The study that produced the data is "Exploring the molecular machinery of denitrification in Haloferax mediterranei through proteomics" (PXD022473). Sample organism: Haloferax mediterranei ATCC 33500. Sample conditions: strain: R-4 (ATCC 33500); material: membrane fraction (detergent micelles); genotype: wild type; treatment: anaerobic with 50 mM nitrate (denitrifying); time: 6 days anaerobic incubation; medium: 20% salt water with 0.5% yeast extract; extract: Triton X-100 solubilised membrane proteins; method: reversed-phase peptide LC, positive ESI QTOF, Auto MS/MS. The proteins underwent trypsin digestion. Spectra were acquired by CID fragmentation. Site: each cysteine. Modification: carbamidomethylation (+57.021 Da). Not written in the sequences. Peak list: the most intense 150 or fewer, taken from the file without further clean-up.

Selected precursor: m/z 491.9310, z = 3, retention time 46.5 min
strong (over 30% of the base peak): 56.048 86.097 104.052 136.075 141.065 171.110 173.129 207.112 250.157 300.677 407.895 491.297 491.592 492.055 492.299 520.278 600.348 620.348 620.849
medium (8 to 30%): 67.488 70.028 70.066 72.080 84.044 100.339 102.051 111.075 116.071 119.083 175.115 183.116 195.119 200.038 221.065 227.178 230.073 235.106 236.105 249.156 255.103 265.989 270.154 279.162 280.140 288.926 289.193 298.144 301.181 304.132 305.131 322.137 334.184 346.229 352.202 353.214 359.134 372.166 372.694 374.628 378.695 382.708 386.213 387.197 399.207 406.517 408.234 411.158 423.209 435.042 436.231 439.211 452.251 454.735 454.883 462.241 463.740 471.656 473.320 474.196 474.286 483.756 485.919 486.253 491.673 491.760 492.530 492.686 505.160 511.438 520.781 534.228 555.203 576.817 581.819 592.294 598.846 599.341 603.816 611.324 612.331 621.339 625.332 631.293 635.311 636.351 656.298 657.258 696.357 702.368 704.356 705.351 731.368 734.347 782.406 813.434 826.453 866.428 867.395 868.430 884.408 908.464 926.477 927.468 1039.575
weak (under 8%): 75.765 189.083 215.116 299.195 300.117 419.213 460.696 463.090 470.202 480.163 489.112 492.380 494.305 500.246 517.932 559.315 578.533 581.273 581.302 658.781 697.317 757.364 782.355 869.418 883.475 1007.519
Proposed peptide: unknown